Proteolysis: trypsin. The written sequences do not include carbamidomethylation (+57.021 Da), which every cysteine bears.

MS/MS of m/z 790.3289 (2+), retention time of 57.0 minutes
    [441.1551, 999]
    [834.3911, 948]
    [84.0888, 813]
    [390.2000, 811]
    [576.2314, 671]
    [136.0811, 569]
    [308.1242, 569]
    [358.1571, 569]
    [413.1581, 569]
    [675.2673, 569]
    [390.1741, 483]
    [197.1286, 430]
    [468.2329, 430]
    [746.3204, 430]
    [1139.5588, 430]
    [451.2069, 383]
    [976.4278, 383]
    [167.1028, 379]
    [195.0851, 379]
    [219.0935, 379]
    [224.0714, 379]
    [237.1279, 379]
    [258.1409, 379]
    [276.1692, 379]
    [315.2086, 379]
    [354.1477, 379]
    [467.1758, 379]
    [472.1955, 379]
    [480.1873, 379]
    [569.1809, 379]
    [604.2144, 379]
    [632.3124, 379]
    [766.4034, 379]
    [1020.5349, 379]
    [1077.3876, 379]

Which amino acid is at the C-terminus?
Lysine, written K.

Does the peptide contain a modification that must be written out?
No, none to report.

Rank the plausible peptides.
1. DMGHYAASDEINEK | secure

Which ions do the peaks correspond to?
258.1409 -> y2-H2O, 390.2000 -> y3, 413.1581 -> a4, 441.1551 -> b4, 604.2144 -> b5, 632.3124 -> y5, 675.2673 -> b6, 834.3911 -> y7, 1077.3876 -> b10

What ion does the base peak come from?
The ion observed at m/z 441.1551 is b4. It represents the first 4 residues (DMGH), charge 1+.

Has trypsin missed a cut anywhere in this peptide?
There are none.